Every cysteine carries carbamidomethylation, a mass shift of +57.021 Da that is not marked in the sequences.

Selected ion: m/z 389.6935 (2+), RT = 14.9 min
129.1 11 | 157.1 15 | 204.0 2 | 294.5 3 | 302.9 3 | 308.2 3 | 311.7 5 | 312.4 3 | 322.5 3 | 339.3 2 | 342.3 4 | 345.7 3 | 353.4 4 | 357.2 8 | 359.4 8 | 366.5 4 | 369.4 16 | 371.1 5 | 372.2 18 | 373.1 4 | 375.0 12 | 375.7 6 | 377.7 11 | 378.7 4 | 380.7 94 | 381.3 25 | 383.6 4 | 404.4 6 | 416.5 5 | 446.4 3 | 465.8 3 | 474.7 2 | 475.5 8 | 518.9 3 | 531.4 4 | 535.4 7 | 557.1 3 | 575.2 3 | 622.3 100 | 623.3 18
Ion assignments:
204.0 y2+ +GK
622.3 y6+
157.1 b2+ +GV
375.0 b4+ +SM
446.4 b5+ +A
575.2 b6+ +E
357.2 b4-H2O+
129.1 a2+ or y1-H2O+
380.7 precursor-H2O++
623.3 y6+ M+1
Sequence: GVSMAEGK
P(correct): 0.98
Also possible: none close
Mods: none
Monoisotopic mass: 777.3691 Da
Mass error: +4.3 ppm
Intensity explained: 60%
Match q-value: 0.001

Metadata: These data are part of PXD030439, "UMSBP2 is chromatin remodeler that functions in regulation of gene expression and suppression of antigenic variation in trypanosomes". Biological source: Trypanosoma brucei. Conditions of this sample: material: cell lysate; treatment: affinity pull-down with TbUMSBP2 bait; extract: high-salt eluate, SDS-PAGE gel band, tryptic digest. Digestion protease: trypsin. Recorded with CID fragmentation (instrument: LTQ Orbitrap). Fragment masses are of low resolution, good to about 0.5 m/z.